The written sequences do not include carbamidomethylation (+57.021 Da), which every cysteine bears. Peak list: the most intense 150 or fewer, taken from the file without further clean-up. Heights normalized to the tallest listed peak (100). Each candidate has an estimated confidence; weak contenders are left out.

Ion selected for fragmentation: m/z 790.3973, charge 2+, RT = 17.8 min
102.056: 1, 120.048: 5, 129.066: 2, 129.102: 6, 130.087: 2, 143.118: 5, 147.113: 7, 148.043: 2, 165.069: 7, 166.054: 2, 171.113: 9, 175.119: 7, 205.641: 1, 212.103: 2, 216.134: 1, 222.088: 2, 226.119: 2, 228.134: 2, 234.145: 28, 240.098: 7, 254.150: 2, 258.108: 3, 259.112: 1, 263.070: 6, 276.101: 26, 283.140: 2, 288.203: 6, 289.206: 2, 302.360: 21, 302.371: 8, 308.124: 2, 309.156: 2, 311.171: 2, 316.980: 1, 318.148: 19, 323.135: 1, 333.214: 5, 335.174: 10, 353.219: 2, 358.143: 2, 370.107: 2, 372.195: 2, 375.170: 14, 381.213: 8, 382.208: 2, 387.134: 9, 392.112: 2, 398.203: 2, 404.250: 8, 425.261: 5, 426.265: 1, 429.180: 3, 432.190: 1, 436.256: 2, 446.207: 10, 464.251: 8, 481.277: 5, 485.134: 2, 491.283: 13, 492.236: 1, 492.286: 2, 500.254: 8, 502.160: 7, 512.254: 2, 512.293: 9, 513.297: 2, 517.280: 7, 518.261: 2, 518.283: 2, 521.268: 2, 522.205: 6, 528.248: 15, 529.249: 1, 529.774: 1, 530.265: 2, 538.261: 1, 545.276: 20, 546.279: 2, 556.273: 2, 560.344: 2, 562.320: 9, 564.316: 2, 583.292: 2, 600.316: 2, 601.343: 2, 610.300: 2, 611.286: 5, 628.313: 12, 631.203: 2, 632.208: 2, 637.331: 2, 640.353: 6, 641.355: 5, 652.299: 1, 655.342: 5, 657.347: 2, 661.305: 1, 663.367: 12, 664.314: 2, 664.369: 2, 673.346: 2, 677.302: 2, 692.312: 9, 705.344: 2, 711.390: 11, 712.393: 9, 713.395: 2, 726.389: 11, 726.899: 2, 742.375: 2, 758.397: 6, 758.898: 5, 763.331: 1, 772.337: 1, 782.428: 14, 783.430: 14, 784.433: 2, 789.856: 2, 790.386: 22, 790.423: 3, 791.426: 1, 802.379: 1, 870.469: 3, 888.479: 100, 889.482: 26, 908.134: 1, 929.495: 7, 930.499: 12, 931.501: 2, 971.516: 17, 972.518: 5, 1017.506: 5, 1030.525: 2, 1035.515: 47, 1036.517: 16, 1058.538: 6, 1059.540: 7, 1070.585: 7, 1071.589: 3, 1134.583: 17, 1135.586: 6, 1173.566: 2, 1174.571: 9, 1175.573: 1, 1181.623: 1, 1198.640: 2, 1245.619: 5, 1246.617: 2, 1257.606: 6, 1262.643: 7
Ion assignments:
| m/z | ion |
|---|---|
| 147.113 | y1 |
| 234.145 | y2 |
| 333.214 | y3 |
| 404.250 | y4 |
| 491.283 | y5 |
| 562.320 | y6 |
| 663.367 | y7 |
| 888.479 | y9 |
| 1035.515 | y10 |
| 518.261 | y10++ |
| 1134.583 | y11 |
| 1262.643 | y12 |
| 705.344 | y13++ |
| 171.113 | b2 |
| 318.148 | b3 |
| 446.207 | b4 |
| 545.276 | b5 |
| 692.312 | b6 |
| 129.102 | y1-H2O |
| 130.087 | y1-NH3 |
| 216.134 | y2-H2O |
| 870.469 | y9-H2O |
| 971.516 | y10-CH4SO |
| 1017.506 | y10-H2O |
| 1070.585 | y11-CH4SO |
| 1198.640 | y12-CH4SO |
| 1245.619 | y12-NH3 |
| 673.346 | y13-CH4SO++ |
| 254.150 | b3-CH4SO |
| 382.208 | b4-CH4SO |
| 429.180 | b4-NH3 |
| 481.277 | b5-CH4SO |
| 528.248 | b5-NH3 |
| 628.313 | b6-CH4SO |
| 772.337 | b7-NH3 |
| 143.118 | a2 |
| 517.280 | a5 |
| 664.314 | a6 |
| 758.397 | p-CH4SO++ |
| 226.119 | internal PQ |
| 228.134 | internal QV |
| 276.101 | internal M(ox)Q |
| 375.170 | internal M(ox)QV |
| 398.203 | internal PQTA |
| 522.205 | internal M(ox)QVM(ox) |
| 556.273 | internal PQTASA |
| 492.286 | y5 M+1 |
| 518.283 | a5 M+1 |
| 529.249 | b5-NH3 M+1 |
| 546.279 | b5 M+1 |
| 664.369 | y7 M+1 |
| 758.898 | p-CH4SO++ M+1 |
| 889.482 | y9 M+1 |
| 972.518 | y10-CH4SO M+1 |
| 1036.517 | y10 M+1 |
| 1071.589 | y11-CH4SO M+1 |
| 1135.586 | y11 M+1 |
| 1246.617 | y12-NH3 M+1 |
Proposed sequence: GLM(ox)QVM(ox)PQTASAVSK, firm
Formula: C65H114N18O23S2
Calculated monoisotopic mass: 1578.7746 Da
Bond coverage: 12 of 14
Measured neutral mass: 1578.780 Da

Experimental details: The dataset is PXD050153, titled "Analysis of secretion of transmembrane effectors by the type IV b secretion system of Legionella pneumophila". The biological source of the sample is Legionella pneumophila. Protease used: trypsin. The peptide ions were fragmented by HCD; the mass spectrometer was Q Exactive.